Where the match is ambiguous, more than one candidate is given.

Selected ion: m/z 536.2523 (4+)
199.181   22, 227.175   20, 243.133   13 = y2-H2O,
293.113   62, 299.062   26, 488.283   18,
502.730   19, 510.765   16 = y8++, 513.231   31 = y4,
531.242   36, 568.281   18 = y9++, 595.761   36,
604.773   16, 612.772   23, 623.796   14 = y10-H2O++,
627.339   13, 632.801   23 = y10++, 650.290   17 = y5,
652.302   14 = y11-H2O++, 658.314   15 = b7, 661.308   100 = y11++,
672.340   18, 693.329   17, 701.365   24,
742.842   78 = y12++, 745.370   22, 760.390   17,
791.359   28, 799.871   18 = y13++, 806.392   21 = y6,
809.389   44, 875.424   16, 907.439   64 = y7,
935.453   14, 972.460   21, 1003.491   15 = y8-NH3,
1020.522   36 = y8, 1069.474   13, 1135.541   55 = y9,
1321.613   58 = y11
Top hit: VGSQATNYGEDLTRHHDEL
How sure: very high, 99%
Mods: none
Elemental formula: C89H136N28O34
Mass error: +1.3 ppm
Backbone bonds with an ion: 10 of 18
Protein match: Reticulocalbin-3 (Rcn3, Q8BH97)
Species: Mus musculus
Residues the ladder does not order: V1-T6, H16-L19

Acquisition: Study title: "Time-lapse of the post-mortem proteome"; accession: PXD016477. The analysed material came from Mus musculus. Conditions of this sample: strain: CBB6F1; material: mandible (dentary); genotype: wild type; treatment: post-mortem at 21 °C; time: 24 h post-mortem. Digestion of the proteins employed trypsin. MS/MS acquired on Q Exactive.